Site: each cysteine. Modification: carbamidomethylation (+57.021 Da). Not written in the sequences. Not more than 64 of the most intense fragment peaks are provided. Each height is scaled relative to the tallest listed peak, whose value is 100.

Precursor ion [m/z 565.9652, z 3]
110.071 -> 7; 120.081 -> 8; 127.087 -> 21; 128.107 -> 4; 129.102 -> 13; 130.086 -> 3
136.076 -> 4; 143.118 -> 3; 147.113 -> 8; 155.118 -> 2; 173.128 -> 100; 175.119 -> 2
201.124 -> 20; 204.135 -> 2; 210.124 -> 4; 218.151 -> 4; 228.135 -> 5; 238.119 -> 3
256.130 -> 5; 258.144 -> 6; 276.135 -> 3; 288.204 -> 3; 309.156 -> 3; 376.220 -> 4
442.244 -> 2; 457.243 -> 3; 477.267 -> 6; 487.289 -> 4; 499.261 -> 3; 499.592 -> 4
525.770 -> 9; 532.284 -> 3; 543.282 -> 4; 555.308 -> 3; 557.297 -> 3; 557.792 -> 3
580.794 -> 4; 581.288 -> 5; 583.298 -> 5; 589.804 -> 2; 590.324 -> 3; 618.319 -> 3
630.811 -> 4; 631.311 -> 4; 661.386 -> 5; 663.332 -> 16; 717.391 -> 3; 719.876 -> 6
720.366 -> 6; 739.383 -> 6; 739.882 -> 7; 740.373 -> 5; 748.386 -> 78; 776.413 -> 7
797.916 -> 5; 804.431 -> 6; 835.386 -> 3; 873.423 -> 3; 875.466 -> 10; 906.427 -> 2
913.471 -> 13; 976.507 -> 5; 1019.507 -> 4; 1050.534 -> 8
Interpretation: TVGLFQHHDAITGTAK
Estimated confidence: very high
Mods: none
Molecular formula: C75H118N22O23
Error: -0.1 ppm
Observed mass: 1694.874 Da
Residues the ladder does not order: A10-I11, G13-T14
Fragment assignments:
* 173.128 = a(2)
* 748.386 = y(14)++
* 201.124 = b(2)
* 663.332 = y(12)++
* 913.471 = y(9)
* 129.102 = y(1)-H2O
* 525.770 = y(10)++
* 147.113 = y(1)
* 120.081 = imm F
* 1050.534 = y(10)
* 739.882 = b(14)++
* 776.413 = y(8)
* 110.071 = imm H
* 477.267 = y(5)
* 739.383 = y(14)-H2O++
* 258.144 = b(3)
* 719.876 = y(13)++
* 797.916 = y(15)++
* 661.386 = y(7)
* 581.288 = y(11)-NH3++
* 580.794 = y(11)-H2O++
* 218.151 = y(2)
* 499.592 = y(14)+++ iso1
* 376.220 = y(4)
* 130.086 = y(1)-NH3
* 499.261 = y(14)+++
* 276.135 = int. FQ
* 457.243 = y(9)++
* 532.284 = y(15)+++
* 589.804 = y(11)++

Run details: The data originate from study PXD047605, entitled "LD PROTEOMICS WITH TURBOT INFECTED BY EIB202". Origin (species): Scophthalmus maximus. Sample conditions: material: liver lipid droplets; time: 48 hours post-injection; treatment: PBS injection (control). Digestion protease: trypsin. Tandem mass spectra were obtained on Q Exactive HF by means of HCD fragmentation.